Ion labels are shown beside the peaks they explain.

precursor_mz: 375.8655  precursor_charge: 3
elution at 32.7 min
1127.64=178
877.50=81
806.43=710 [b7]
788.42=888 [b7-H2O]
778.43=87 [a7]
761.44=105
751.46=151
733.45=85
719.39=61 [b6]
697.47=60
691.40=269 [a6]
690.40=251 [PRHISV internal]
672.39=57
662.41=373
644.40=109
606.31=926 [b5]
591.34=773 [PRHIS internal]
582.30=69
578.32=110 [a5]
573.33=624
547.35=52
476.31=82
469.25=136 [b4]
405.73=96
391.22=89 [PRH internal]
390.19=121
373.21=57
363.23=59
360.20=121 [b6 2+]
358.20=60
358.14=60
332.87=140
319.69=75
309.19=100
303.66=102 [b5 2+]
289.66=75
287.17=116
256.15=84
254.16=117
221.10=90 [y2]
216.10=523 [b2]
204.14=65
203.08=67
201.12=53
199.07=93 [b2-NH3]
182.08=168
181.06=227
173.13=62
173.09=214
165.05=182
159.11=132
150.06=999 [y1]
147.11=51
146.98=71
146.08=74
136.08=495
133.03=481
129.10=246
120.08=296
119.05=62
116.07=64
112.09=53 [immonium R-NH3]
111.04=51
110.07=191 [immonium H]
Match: SQPRHISVAM, probability 0.99
Calculated monoisotopic mass: 1124.5761 Da
Precursor error: -1.2 ppm
Intensity explained: 51%
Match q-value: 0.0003
Organism: Homo sapiens
Precursor neutral mass: 1124.575 Da

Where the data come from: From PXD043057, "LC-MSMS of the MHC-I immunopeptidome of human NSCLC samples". Sample from Homo sapiens. Sample details: material: lung tumor tissue; clinical group: non-small cell lung carcinoma; extract: MHC class I immunoprecipitation (W6/32), eluted peptides. Protease digestion: not performed. Data acquired on orbitrap.